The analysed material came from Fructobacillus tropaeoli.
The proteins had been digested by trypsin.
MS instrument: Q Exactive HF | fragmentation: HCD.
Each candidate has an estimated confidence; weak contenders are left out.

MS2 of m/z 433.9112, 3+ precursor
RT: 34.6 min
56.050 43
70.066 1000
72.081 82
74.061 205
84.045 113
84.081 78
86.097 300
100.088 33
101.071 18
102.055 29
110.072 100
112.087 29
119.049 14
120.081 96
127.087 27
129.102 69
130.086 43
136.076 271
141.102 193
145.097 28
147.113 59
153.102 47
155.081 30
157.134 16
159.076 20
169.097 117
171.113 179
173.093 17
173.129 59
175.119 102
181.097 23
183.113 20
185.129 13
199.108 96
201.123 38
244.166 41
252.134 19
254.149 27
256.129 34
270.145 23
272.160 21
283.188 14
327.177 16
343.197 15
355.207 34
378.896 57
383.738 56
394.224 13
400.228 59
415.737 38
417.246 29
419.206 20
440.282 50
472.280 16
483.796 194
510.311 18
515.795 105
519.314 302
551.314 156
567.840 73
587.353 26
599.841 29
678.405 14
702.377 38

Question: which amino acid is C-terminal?
R = arginine.

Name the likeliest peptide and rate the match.
TPASIAAIRPM(ox)R
Estimated confidence: secure
Alternative assignments: none

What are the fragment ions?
[(70.066, "P immonium"), (74.061, "a1"), (86.097, "L/I immonium"), (112.087, "R-NH3 immonium"), (141.102, "int(PA-CO)"), (157.134, "int(IA-CO)"), (159.076, "int(AS)"), (169.097, "int(PA)"), (171.113, "a2"), (173.129, "int(SI-CO)"), (175.119, "y1"), (181.097, "b2-H2O"), (183.113, "int(SI-H2O)"), (185.129, "int(IA)"), (199.108, "b2"), (201.123, "int(SI)"), (252.134, "b3-H2O"), (254.149, "int(ASI-H2O)"), (256.129, "int(PAS)"), (270.145, "b3"), (272.160, "int(ASI)"), (343.197, "int(ASIA)"), (355.207, "y3-CH4SO"), (383.738, "y7-CH4SO^2"), (400.228, "y11^3"), (415.737, "y7^2"), (419.206, "y3"), (440.282, "y8-CH4SO^2"), (472.280, "y8^2"), (483.796, "y9-CH4SO^2"), (515.795, "y9^2"), (519.314, "y10-CH4SO^2"), (551.314, "y10^2"), (567.840, "y11-CH4SO^2"), (599.841, "y11^2")]